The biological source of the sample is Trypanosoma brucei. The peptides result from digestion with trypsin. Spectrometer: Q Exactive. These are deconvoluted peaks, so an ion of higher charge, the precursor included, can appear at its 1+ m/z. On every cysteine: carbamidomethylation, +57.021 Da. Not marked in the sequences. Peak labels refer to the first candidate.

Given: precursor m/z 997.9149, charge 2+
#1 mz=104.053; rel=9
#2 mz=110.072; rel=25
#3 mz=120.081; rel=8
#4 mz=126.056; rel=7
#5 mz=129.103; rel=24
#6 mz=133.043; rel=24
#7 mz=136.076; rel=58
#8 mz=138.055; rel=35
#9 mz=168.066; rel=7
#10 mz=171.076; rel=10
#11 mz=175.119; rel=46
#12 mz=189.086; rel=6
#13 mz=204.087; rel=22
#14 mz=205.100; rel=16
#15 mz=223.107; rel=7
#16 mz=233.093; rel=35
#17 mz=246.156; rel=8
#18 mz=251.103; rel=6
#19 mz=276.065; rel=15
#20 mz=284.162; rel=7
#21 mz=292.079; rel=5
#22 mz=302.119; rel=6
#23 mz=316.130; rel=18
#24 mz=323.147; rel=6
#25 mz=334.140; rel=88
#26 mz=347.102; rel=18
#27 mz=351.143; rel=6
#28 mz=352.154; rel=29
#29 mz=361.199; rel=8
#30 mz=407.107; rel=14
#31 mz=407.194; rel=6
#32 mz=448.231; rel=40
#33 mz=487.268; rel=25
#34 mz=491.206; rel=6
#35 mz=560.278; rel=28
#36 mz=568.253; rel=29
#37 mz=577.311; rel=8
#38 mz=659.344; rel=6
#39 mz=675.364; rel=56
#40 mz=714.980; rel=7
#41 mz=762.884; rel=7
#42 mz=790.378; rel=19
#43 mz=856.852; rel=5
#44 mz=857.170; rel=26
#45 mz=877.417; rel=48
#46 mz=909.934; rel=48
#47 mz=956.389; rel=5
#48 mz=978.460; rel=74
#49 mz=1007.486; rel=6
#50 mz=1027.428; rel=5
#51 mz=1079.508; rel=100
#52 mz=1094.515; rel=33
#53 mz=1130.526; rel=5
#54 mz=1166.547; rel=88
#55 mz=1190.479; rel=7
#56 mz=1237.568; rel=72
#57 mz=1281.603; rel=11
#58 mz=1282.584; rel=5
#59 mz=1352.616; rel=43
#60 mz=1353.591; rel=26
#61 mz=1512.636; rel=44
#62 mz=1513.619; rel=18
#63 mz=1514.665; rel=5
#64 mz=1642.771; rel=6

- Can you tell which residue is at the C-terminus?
  Arginine (R)

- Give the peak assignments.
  [(175.119, "y1"), (361.199, "y2"), (448.231, "y3"), (675.364, "y5"), (790.378, "y6"), (877.417, "y7"), (978.460, "y8"), (1079.508, "y9"), (1166.547, "y10"), (1237.568, "y11"), (1352.616, "y12"), (1512.636, "y13"), (251.103, "b2"), (352.154, "b3"), (233.093, "b2-H2O"), (334.140, "b3-H2O"), (223.107, "a2"), (171.076, "int. ST-H2O"), (189.086, "int. ST"), (276.065, "int. CD"), (292.079, "int. MC"), (347.102, "int. CDA"), (407.107, "int. MCD"), (104.053, "immonium M"), (133.043, "immonium C(cam)"), (136.076, "immonium Y")]

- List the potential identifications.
  YSTMCDASTTSDNLSWR (0.99)